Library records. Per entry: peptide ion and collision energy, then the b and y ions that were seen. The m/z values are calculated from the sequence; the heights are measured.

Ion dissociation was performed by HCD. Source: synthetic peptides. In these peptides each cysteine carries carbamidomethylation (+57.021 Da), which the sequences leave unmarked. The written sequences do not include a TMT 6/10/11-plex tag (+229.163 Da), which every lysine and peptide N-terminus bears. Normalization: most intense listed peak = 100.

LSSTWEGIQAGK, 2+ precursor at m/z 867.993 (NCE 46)
```
343.25 ... 100 = b1
376.28 ... 34 = y1
430.29 ... 73 = b2
433.30 ... 52 = y2
504.33 ... 40 = y3
517.32 ... 62 = b3
618.37 ... 55 = b4
632.39 ... 18 = y4
745.48 ... 4 = y5
802.50 ... 10 = y6
804.45 ... 15 = b5
931.54 ... 3 = y7
933.49 ... 20 = b6
990.51 ... 24 = b7
1103.59 ... 4 = b8
1117.62 ... 1 = y8
1231.65 ... 1 = b9
```

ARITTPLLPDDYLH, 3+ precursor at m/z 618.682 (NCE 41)
```
156.08 ... 100 = y1
229.16 ... 3 = b2++
269.16 ... 7 = y2
301.21 ... 2 = b1
386.75 ... 3 = b5++
432.22 ... 1 = y3
435.27 ... 4 = b6++
457.31 ... 2 = b2
491.82 ... 23 = b7++
547.25 ... 1 = y4
548.36 ... 18 = b8++
654.40 ... 5 = b10++
711.91 ... 13 = b11++
759.33 ... 2 = y6
772.49 ... 2 = b5
982.62 ... 10 = b7
1095.71 ... 6 = b8
1422.82 ... 3 = b11
```

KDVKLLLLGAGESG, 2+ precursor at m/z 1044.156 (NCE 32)
```
163.07 ... 2 = y2
477.19 ... 4 = y6
587.43 ... 8 = b1
590.28 ... 5 = y7
702.46 ... 29 = b2
749.52 ... 100 = b7++
801.52 ... 5 = b3
806.06 ... 75 = b8++
834.57 ... 49 = b9++
870.09 ... 41 = b10++
898.60 ... 21 = b11++
963.12 ... 43 = b12++
1006.64 ... 15 = b13++
1158.78 ... 4 = b4
1271.87 ... 4 = b5
1384.95 ... 6 = b6
1385.86 ... 7 = y12
1498.03 ... 5 = b7
```

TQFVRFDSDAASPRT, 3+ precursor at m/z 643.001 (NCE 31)
```
120.07 ... 4 = y1
331.22 ... 4 = b1
373.22 ... 5 = y3
431.26 ... 24 = b5++
459.28 ... 11 = b2
460.25 ... 5 = y4
531.29 ... 9 = y5
562.31 ... 96 = b7++
602.33 ... 69 = y6
606.34 ... 20 = b3
663.34 ... 100 = b9++
698.86 ... 13 = b10++
705.41 ... 9 = b4
717.35 ... 7 = y7
734.38 ... 22 = b11++
734.86 ... 24 = y13++
777.89 ... 40 = b12++
798.89 ... 7 = y14++
804.38 ... 45 = y8
919.41 ... 9 = y9
1066.48 ... 11 = y10
```

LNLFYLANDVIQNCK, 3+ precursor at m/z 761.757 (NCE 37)
```
268.66 ... 2 = y2++
325.68 ... 1 = y3++
343.25 ... 4 = b1
376.28 ... 33 = y1
389.71 ... 2 = y4++
446.25 ... 1 = y5++
457.30 ... 10 = b2
536.31 ... 35 = y2
570.38 ... 31 = b3
650.35 ... 54 = y3
717.45 ... 81 = b4
778.41 ... 54 = y4
857.45 ... 2 = y12++
880.51 ... 100 = b5
891.49 ... 35 = y5
990.56 ... 5 = y6
993.60 ... 36 = b6
1064.63 ... 15 = b7
1105.59 ... 3 = y7
1178.68 ... 4 = b8
1219.63 ... 3 = y8
1290.67 ... 2 = y9
1293.70 ... 28 = b9
1392.77 ... 5 = b10
1505.86 ... 2 = b11
```

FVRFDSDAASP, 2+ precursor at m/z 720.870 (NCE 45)
```
116.07 ... 93 = y1
203.10 ... 34 = y2
377.24 ... 29 = b1
447.76 ... 31 = b5++
476.31 ... 22 = b2
491.27 ... 6 = b6++
548.78 ... 100 = b7++
584.30 ... 11 = b8++
619.82 ... 2 = b9++
632.41 ... 4 = b3
779.48 ... 2 = b4
894.50 ... 12 = b5
981.54 ... 3 = b6
1096.56 ... 25 = b7
1167.60 ... 4 = b8
```

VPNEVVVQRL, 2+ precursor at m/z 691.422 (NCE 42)
```
288.20 ... 8 = y2
329.24 ... 100 = b1
416.26 ... 7 = y3
426.29 ... 1 = b2
515.33 ... 8 = y4
540.33 ... 4 = b3
614.40 ... 9 = y5
625.87 ... 1 = b9++
669.38 ... 29 = b4
713.47 ... 12 = y6
768.45 ... 20 = b5
842.51 ... 5 = y7
867.51 ... 11 = b6
956.55 ... 7 = y8
966.58 ... 3 = b7
1053.61 ... 61 = y9
1094.64 ... 2 = b8
```

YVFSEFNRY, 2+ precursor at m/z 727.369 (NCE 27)
```
338.18 ... 6 = y2
393.23 ... 59 = b1
492.30 ... 51 = b2
599.29 ... 55 = y4
636.83 ... 100 = b8++
639.37 ... 31 = b3
815.37 ... 24 = y6
855.45 ... 92 = b5
962.44 ... 63 = y7
1002.51 ... 39 = b6
1061.51 ... 67 = y8
1116.56 ... 19 = b7
```

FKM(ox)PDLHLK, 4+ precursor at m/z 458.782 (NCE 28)
```
313.71 ... 34 = y3++
367.75 ... 2 = b2++
370.26 ... 100 = y4++
376.28 ... 35 = y1
441.27 ... 10 = b3++
448.59 ... 21 = b7+++
476.29 ... 1 = y6++
486.28 ... 3 = b8+++
489.36 ... 63 = y2
547.31 ... 93 = b5++
603.85 ... 23 = b6++
626.42 ... 3 = y3
672.38 ... 3 = b7++
```

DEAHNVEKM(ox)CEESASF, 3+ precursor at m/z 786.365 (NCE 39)
```
166.09 ... 29 = y1
253.12 ... 21 = y2
341.67 ... 64 = b4++
345.20 ... 18 = b1
398.69 ... 100 = b5++
448.23 ... 16 = b6++
474.24 ... 37 = b2
512.75 ... 9 = b7++
545.28 ... 79 = b3
667.30 ... 2 = y9++
682.34 ... 24 = b4
691.38 ... 17 = b8++
796.38 ... 9 = b5
895.45 ... 6 = b6
973.95 ... 1 = b12++
1024.49 ... 4 = b7
```

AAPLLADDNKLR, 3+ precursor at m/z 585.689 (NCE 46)
```
175.12 ... 40 = y1
288.20 ... 7 = y2
301.21 ... 63 = b1
323.23 ... 1 = y3++
372.24 ... 100 = b2
380.26 ... 27 = y4++
437.77 ... 18 = y5++
469.30 ... 15 = b3
495.28 ... 2 = y6++
530.80 ... 2 = y7++
582.38 ... 51 = b4
587.34 ... 11 = y8++
643.89 ... 3 = y9++
645.46 ... 2 = y3
692.41 ... 10 = y10++
695.47 ... 11 = b5
727.93 ... 2 = y11++
759.50 ... 15 = y4
766.50 ... 3 = b6
790.97 ... 1 = b11++
874.53 ... 11 = y5
881.53 ... 4 = b7
989.56 ... 6 = y6
996.56 ... 3 = b8
1060.59 ... 13 = y7
1110.60 ... 2 = b9
1173.68 ... 8 = y8
1286.76 ... 5 = y9
1383.82 ... 4 = y10
```

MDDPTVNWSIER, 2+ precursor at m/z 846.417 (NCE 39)
```
175.12 ... 58 = y1
304.16 ... 12 = y2
361.21 ... 18 = b1
417.25 ... 3 = y3
476.24 ... 36 = b2
504.28 ... 6 = y4
591.26 ... 96 = b3
688.32 ... 3 = b4
690.36 ... 5 = y5
789.37 ... 14 = b5
804.40 ... 6 = y6
888.43 ... 11 = b6
903.47 ... 5 = y7
1002.48 ... 18 = b7
1004.52 ... 5 = y8
1101.57 ... 100 = y9
1216.60 ... 11 = y10
1331.62 ... 7 = y11
1517.71 ... 4 = b11
```